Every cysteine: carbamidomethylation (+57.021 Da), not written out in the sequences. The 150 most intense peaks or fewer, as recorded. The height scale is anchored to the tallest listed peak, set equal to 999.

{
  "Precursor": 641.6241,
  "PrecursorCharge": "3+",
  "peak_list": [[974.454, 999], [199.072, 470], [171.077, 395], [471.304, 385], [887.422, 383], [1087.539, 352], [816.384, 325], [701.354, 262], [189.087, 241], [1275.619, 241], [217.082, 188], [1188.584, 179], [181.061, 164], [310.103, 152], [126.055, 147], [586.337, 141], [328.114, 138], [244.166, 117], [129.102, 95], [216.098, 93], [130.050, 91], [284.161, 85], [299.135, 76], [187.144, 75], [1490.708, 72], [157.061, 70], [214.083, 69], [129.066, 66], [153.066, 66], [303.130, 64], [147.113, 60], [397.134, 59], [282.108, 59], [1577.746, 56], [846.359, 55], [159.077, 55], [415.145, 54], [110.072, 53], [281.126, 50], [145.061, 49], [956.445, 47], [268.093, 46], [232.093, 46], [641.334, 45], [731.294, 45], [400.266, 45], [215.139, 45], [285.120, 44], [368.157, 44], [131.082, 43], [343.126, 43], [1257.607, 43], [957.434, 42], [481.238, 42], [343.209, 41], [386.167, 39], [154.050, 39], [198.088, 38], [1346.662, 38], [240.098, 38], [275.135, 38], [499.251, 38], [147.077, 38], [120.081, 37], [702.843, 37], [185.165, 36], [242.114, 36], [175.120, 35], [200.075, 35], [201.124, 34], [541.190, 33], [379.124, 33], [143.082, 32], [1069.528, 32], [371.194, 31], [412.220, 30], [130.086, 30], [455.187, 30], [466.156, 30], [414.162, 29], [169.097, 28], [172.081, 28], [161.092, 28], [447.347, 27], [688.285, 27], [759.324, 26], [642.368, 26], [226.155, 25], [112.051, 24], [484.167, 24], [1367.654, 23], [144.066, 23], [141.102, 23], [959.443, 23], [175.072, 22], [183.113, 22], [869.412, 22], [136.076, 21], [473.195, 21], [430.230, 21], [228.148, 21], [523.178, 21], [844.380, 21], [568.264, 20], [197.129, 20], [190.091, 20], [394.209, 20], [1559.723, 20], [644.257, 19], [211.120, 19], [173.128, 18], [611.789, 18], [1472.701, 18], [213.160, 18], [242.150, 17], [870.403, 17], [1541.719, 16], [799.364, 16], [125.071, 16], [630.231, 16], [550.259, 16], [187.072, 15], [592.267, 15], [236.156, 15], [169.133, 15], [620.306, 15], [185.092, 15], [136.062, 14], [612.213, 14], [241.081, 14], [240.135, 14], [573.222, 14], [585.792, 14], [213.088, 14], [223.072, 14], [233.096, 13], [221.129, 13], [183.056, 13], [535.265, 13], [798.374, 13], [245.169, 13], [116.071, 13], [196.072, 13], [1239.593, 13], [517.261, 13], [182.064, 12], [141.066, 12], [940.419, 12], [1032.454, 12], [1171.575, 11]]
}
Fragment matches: 147.11 y1 +K, 244.17 y2 +P, 400.27 y3 +R, 471.30 y4 +A, 236.16 y4^2+, 586.34 y5 +D, 701.35 y6 +D, 816.38 y7 +D, 887.42 y8 +A, 974.45 y9 +S, 1087.54 y10 +L, 1188.58 y11 +T, 1275.62 y12 +S, 1346.66 y13 +A, 1490.71 y15 +SG, 1577.75 y16 +S, 217.08 b2 +ES, 129.10 y1-H2O, 130.09 y1-NH3, 226.16 y2-H2O, 798.37 y7-H2O, 799.36 y7-NH3, 869.41 y8-H2O, 870.40 y8-NH3, 956.45 y9-H2O, 957.43 y9-NH3, 1069.53 y10-H2O, 535.27 y10-H2O^2+, 585.79 y11-H2O^2+, 1257.61 y12-H2O, 1472.70 y15-H2O, 1559.72 y16-H2O, 199.07 b2-H2O, 328.11 b3-H2O, 415.15 b4-H2O, 630.23 b7-H2O, 189.09 a2, 129.07 int GA, 131.08 int AS-CO, 141.07 int AS-H2O, 145.06 int SG, 147.08 int SS-CO, 157.06 int SS-H2O, 159.08 int AS, 173.13 int LS-CO, 175.07 int SS, 183.11 int LS-H2O, 187.07 int AD, 187.14 int TL-CO, 197.13 int TL-H2O, 198.09 int SGA-H2O, 201.12 int LS, 214.08 int SSG-H2O, 215.14 int TL, 216.10 int SGA, 228.15 int AR, 232.09 int SSG, 303.13 int SSGA, 190.09 a2 isotope, 200.08 b2-H2O isotope, 233.10 int SSG isotope, 245.17 y2 isotope
Best candidate: ESESSGASTLSADDDARPK 99%
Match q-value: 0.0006
Observed mass: 1921.850 Da
Order taken from the database: E1-S2, S5-G6

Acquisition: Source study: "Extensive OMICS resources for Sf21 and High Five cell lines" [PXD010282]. Organisms in this study: Spodoptera frugiperda and Trichoplusia ni. The sample: strain: Sf21; material: cells; extract: tryptic peptides, high pH reversed-phase prefractionated; method: MaxQuant Andromeda peak list, HCD FTMS. Protease for the digest: trypsin. The software merged each recognised isotope cluster into one peak at charge 1.